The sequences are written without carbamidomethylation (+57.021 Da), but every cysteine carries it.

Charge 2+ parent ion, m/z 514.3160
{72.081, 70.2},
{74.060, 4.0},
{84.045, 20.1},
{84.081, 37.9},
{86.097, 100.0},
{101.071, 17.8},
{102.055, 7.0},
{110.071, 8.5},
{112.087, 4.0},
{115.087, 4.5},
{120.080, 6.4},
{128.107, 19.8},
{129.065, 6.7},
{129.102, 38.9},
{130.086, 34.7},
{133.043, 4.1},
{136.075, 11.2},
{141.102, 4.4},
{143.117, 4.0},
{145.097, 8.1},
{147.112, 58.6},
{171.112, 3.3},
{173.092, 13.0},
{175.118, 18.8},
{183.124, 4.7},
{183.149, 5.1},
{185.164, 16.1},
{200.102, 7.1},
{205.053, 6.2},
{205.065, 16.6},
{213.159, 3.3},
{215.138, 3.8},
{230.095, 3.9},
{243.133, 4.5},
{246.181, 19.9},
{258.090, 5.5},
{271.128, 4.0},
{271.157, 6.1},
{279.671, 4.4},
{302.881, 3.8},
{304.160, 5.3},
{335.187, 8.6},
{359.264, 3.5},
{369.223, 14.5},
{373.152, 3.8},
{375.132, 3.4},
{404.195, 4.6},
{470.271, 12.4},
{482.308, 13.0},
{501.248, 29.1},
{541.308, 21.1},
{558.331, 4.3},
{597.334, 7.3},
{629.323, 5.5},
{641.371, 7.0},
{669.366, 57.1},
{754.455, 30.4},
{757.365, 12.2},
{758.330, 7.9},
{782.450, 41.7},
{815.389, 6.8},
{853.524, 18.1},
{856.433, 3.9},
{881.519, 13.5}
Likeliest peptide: [+26.0157]-RSTVAQLVK (prob. 0.40)
Neutral mass: 1026.617 Da
Matched peaks: 72.081 is Imm-V, 74.060 is Imm-T, 84.045 is Imm-Q-NH3, 84.081 is Imm-K-NH3, 86.097 is Imm-L/I, 101.071 is Imm-Q, 112.087 is Imm-R-NH3, 129.102 is y1-H2O, 130.086 is y1-NH3, 143.117 is VA-CO internal, 147.112 is y1, 171.112 is VA internal, 183.124 is b1, 185.164 is LV-CO internal, 200.102 is AQ internal, 213.159 is LV internal, 246.181 is y2, 271.157 is b5^2+, 335.187 is b6^2+, 359.264 is y3, 470.271 is b4, 541.308 is b5, 641.371 is a6, 669.366 is b6, 754.455 is a7, 782.450 is b7, 853.524 is a8, 881.519 is b8

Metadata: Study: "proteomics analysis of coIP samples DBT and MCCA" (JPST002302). The sample is from Mus musculus. Recorded for this sample: genotype: wild type; treatment: IgG control pull-down. Proteolysis: trypsin. The instrument in this experiment was Q Exactive; ions were fragmented by HCD.